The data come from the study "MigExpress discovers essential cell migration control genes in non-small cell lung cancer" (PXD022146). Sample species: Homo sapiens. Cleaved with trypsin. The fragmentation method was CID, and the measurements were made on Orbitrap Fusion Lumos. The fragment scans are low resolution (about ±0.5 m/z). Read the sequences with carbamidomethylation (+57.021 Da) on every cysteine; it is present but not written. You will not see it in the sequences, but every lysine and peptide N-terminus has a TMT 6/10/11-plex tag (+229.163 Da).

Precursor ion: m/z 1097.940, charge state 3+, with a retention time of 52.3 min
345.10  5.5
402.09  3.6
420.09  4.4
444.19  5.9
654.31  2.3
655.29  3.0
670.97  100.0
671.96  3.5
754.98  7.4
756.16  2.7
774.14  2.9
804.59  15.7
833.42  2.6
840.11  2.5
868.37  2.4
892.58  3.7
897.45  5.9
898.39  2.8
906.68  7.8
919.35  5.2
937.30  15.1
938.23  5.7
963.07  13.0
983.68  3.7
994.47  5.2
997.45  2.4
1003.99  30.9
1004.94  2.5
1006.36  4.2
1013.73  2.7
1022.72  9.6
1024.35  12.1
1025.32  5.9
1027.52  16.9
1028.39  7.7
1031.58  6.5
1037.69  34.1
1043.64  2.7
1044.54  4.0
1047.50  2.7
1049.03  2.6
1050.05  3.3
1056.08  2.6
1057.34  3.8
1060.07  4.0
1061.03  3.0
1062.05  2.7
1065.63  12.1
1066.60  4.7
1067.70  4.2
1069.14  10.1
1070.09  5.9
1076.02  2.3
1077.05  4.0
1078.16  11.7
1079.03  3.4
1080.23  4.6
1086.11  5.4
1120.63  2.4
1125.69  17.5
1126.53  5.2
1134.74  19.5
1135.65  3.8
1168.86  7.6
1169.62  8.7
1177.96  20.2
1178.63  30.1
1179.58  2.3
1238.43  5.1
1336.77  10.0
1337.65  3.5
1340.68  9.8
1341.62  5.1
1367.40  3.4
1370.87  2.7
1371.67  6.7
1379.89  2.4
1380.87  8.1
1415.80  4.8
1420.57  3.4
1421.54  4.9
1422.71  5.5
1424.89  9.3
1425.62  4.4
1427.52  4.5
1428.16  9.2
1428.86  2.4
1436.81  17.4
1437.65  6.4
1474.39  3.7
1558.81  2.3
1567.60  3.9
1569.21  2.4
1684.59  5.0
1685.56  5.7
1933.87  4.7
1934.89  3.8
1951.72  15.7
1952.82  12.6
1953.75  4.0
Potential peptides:
1) DVPLTIKDPAVGFLETISPGYSIHTY | 0.99
Calculated mass: 3290.7844 Da | Bond coverage: 16 of 25 | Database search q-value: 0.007 | Source protein: Lysosomal acid glucosylceramidase (GBA1, P04062) | Residues: 506-531 | Taxon: Homo sapiens | Neutral mass: 3290.798 Da | Residues whose order the peaks leave open: P3-L4, T5-I6, K7-D8, P9-A10, G12-L14, P19-Y21, S22-I23
Explained peaks: 345.10 b1, 402.09 y3-H2O, 420.09 y3, 444.19 b2, 654.31 b4, 670.97 b8(2+), 804.59 b11(2+), 868.37 b6, 892.58 y16(2+), 937.30 y8, 938.23 y8 M+1, 963.07 b14(2+), 1003.99 b24(3+), 1006.36 y9-H2O, 1024.35 y9, 1025.32 y9 M+1, 1027.52 b15(2+), 1037.69 b25(3+), 1069.14 b16-H2O(2+), 1078.16 b16(2+), 1125.69 b17-H2O(2+), 1134.74 b17(2+), 1169.62 b18-NH3(2+) or b18-H2O(2+), 1178.63 b18(2+), 1238.43 y11, 1336.77 b21(2+), 1340.68 b8, 1341.62 b8 M+1, 1424.89 y24(2+), 1428.16 b23-NH3(2+) or b23-H2O(2+), 1436.81 b23(2+), 1474.39 y25(2+), 1684.59 y15, 1685.56 y15 M+1, 1951.72 y18, 1952.82 y18 M+1